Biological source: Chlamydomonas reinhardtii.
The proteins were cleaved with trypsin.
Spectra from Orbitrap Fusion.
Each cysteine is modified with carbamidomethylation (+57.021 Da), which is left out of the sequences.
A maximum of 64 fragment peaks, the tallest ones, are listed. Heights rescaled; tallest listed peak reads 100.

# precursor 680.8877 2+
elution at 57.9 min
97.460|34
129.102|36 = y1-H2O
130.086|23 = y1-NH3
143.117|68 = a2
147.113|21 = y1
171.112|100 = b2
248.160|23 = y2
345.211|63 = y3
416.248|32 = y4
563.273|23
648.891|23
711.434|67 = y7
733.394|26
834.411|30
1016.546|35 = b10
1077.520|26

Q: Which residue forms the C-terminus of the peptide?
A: K (lysine).

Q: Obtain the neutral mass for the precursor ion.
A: The calculation (m/z − 1.00728) × 2 returns 1359.761 Da.

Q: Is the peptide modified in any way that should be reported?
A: Yes, the peptide carries oxidation on M3.

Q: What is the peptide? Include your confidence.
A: AVM[+15.9949]GFKPVVAPTK
Probability correct: 99%

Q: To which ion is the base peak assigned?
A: At m/z 171.112 the ion is b2, which denotes the first 2 residues (AV), charge 1+.